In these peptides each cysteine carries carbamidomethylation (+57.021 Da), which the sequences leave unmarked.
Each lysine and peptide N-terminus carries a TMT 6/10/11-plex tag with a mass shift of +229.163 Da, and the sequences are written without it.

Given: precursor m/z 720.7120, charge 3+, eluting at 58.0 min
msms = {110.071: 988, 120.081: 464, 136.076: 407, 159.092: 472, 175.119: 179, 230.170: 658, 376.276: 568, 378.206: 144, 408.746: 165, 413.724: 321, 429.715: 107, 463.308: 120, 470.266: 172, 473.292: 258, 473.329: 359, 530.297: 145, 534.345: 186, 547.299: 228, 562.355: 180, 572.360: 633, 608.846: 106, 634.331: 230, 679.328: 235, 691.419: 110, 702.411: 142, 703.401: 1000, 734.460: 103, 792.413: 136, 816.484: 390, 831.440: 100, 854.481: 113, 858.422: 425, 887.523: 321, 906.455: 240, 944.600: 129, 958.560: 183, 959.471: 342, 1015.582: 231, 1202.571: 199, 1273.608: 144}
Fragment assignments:
110.071 Imm-H
120.081 Imm-F
159.092 Imm-W
175.119 y1
230.170 intact tag
429.715 y8 2+
473.292 b3
547.299 y5
572.360 b4
634.331 y6
703.401 b5
816.484 b6
858.422 y8
887.523 b7
958.560 b8
959.471 y9
1015.582 b9
1202.571 y11
1273.608 y12
First choice: AATVMLAAGWTHSSPAGFR
P(correct): 0.99
Alternatives: none
Modified residues: only the fixed ones; Calculated monoisotopic mass: 2159.1149 Da; Matched intensity: 64%; Bonds covered: 12 of 18; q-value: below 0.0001; Species: Mus musculus; Measured neutral mass: 2159.114 Da

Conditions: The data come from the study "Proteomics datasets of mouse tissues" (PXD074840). Material from Mus musculus was analysed. Conditions of this sample: strain: C57BL/6N; sex: male and female mixed in TMT set. Cleavage enzyme: trypsin. The fragmentation method was HCD, and the measurements were made on Orbitrap Exploris 240.